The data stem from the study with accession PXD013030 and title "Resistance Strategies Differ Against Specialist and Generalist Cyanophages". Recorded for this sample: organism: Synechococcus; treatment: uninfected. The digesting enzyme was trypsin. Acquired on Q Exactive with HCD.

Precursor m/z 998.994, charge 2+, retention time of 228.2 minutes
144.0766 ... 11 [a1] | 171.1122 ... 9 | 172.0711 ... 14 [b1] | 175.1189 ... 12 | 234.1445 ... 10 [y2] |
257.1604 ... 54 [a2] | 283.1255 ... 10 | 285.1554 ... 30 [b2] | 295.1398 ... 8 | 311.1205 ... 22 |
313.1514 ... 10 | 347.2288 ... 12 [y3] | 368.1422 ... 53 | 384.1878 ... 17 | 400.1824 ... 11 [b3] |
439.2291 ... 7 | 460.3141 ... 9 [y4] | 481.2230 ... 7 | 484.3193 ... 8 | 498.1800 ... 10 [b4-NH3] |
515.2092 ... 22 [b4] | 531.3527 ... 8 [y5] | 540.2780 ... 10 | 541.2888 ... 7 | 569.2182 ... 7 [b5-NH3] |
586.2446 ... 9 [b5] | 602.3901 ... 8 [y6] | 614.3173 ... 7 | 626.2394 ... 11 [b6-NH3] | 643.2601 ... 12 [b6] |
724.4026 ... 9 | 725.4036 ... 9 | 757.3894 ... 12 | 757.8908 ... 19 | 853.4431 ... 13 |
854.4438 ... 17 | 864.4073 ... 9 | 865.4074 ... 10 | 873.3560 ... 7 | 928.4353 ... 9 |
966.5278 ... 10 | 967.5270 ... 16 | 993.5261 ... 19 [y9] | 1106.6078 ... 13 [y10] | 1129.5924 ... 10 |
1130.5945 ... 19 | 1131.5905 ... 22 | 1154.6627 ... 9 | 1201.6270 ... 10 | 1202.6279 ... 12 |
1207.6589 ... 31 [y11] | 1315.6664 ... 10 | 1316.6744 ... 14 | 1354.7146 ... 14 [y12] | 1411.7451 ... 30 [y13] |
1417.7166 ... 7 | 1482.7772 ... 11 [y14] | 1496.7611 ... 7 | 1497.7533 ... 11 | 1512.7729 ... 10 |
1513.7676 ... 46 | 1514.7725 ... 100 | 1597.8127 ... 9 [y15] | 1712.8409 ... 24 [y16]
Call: [+57.0215]-NLDDAGFTIDEFAALLSK, 65%